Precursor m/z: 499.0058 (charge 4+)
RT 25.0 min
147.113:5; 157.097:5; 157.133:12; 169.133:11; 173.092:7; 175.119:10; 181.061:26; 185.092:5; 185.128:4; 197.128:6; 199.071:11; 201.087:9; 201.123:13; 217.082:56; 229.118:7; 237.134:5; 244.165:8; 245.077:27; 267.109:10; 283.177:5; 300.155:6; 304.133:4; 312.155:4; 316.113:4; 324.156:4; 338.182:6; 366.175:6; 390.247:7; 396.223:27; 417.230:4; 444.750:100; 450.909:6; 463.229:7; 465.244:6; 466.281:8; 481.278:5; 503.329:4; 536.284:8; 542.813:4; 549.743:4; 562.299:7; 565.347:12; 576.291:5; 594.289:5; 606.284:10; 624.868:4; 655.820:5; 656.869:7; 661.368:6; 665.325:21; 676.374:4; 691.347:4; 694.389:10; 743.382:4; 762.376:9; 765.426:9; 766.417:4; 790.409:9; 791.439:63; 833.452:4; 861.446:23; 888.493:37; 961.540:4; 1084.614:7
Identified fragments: y1 +R (175.119); y2 +Y (338.182); y3 +K (466.281); y4 +V (565.347); y4^2+ (283.177); y5 +E (694.389); y6 +P (791.439); y6^2+ (396.223); y7 +P (888.493); y7^2+ (444.750); y9 +PV (1084.614); y9^2+ (542.813); y11^3+ +HE (450.909); b2 +DE (245.077); b3 +A (316.113); y5-H2O (676.374); y13-NH3^2+ (766.417); a2 (217.082); internal PV-CO (169.133); internal EA-CO (173.092); internal PV (197.128); internal EA (201.087); internal EV-CO (201.123); internal EV (229.118); internal VH (237.134); internal HE (267.109); internal AEV (300.155); internal PPE (324.156); internal VHE (366.175); internal VHEP (463.229); internal EVVH (465.244)
Suggested sequence: DEAEVVHEPVPPEVKYR
Certainty: firm
Explained intensity: 66%; Bond coverage: 11 of 16; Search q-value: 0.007; Observed mass: 1991.994 Da; Order not fixed by the main ion series: D1-E2, E4-V6, H7-E8, P9-V10

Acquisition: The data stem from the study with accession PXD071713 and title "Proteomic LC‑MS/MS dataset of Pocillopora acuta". Sample organism: Pocillopora acuta. Conditions of this sample: material: whole larvae (pool of 10); time: planula larva. Peptides were generated by digestion with trypsin. Setup: Q Exactive HF, HCD.